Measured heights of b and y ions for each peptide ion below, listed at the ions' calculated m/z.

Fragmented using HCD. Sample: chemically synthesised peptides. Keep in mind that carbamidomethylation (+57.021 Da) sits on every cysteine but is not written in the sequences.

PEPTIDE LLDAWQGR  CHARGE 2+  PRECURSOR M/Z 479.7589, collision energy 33
175.119	199	y1
227.175	107	b2
232.140	71	y2
342.202	63	b3
360.199	69	y3
546.278	167	y4
617.315	376	y5
732.342	999	y6
845.426	193	y7

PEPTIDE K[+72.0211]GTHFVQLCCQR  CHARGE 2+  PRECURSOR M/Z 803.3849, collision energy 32
175.119	935	y1
258.145	471	b2
303.178	672	y2
359.193	839	b3
496.251	999	b4
555.763	145	y8(2+)
572.284	34	b9(2+)
643.320	756	b5
736.323	70	y5
742.388	894	b6
870.447	252	b7
983.531	295	b8
1303.592	83	b10

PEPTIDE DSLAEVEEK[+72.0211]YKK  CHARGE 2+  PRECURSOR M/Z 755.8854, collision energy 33
147.113	159	y1
203.066	296	b2
275.208	176	y2
316.150	572	b3
387.187	351	b4
438.271	205	y3
498.274	79	y7(2+)
516.230	205	b5
562.795	103	y8(2+)
598.314	247	y9(2+)
615.298	42	b6
638.387	210	y4
654.856	134	y10(2+)
698.372	39	y11(2+)
744.341	18	b7
767.430	234	y5
873.384	17	b8
896.472	727	y6
995.541	841	y7
1124.583	882	y8
1195.620	999	y9
1308.705	83	y10

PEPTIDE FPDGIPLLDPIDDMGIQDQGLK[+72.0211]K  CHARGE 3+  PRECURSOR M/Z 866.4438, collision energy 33
147.113	999	y1
347.229	660	y2
517.334	360	y4
530.261	594	b5
645.393	222	y5
740.398	376	b7
760.420	392	y6
888.479	468	y7
968.509	843	b9
1001.563	204	y8
1034.535	380	y18(2+)
1058.584	533	y9
1189.625	204	y10
1408.699	176	b13

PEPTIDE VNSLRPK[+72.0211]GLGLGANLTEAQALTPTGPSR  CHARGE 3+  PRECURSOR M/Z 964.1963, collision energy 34
175.119	705	y1
214.119	273	b2
416.225	126	y4
570.336	177	b5
614.320	999	y12(2+)
614.326	999	y6
632.872	139	b12(2+)
715.373	595	y7
781.954	170	b15(2+)
828.457	478	y8
899.495	499	y9
1027.553	423	y10
1037.610	216	b9
1094.632	189	b10
1207.716	254	b11
1227.633	248	y12
1328.680	344	y13
1335.774	167	b13
1449.817	162	b14
1562.901	126	b15

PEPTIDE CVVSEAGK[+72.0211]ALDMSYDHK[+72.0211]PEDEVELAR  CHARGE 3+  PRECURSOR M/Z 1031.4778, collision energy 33
175.119	144	y1
246.156	45	y2
359.240	94	y3
488.283	40	y4
529.262	28	y9(2+)
587.351	79	y5
716.394	141	y6
831.421	75	y7
880.410	45	y14(2+)
945.931	65	y15(2+)
960.463	30	y8
1003.444	56	y16(2+)
1057.516	999	y9
1059.986	61	y17(2+)
1095.505	140	y18(2+)
1195.563	57	y19(2+)
1224.073	203	y20(2+)
1257.632	206	y10
1259.592	182	y21(2+)
1324.113	91	y22(2+)
1367.629	213	y23(2+)
1394.691	174	y11
1417.163	92	y24(2+)
1509.718	99	y12
1672.781	44	y13
1759.813	34	y14
1890.854	48	y15

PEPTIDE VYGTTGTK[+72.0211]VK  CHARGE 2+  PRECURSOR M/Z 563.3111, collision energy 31
147.113	50	y1
246.181	37	y2
263.139	292	b2
320.160	102	b3
353.211	16	y6(2+)
403.735	9	y7(2+)
421.208	45	b4
432.245	3	y8(2+)
446.297	63	y3
513.777	23	y9(2+)
522.256	51	b5
547.345	41	y4
579.277	2	b6
604.366	212	y5
705.414	269	y6
806.462	134	y7
863.483	999	y8
880.441	5	b8
979.509	3	b9
1026.547	232	y9